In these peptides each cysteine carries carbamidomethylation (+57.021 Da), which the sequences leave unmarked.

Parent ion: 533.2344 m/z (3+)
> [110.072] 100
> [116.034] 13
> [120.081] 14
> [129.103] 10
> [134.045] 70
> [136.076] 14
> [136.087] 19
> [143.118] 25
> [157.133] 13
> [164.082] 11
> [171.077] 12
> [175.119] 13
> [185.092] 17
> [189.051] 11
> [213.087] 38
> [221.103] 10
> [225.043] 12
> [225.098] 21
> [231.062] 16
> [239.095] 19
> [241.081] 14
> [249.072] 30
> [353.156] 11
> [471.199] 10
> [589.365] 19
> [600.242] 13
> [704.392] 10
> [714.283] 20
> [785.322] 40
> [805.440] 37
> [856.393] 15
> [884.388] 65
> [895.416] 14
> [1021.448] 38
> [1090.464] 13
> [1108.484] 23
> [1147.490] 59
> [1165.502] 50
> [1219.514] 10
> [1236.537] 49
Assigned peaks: {"110.07": "immonium H", "116.03": "y1-18", "134.05": "y1", "136.08": "immonium Y", "136.09": "a1", "164.08": "b1", "221.10": "b2", "225.10": "HS internal", "231.06": "y2-18", "249.07": "y2", "353.16": "HSGA internal", "471.20": "b4", "600.24": "b5", "714.28": "b6", "785.32": "b7", "856.39": "a8", "884.39": "b8", "1021.45": "b9", "1090.46": "b10-18", "1108.48": "b10", "1147.49": "b11-18", "1165.50": "b11", "1219.51": "b12-17", "1236.54": "b12"}
Sequences that fit:
- [Delta:H(2)C(2)]-HGSYENAVHSGALDD, 0.85
PTMs: an acetaldehyde adduct on the N-terminus
Calculated mass: 1596.6805 Da
Error: +0.6 ppm
Intensity explained: 72%
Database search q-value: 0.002
From protein: T-complex protein 1 subunit alpha (Tcp1, P11983)
Location: 542-556
Neutral mass: 1596.681 Da
Residues whose order the peaks leave open: S3-Y4

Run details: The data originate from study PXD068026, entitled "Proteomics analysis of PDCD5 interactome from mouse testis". Taxon: Mus musculus. Recorded for this sample: material: testis; genotype: wild type; extract: PDCD5 immunoprecipitate. The peptides come from proteins digested with trypsin. Spectrometer: Q Exactive Plus. Fragment peaks have been charge-reduced to 1+ wherever their charge could be determined.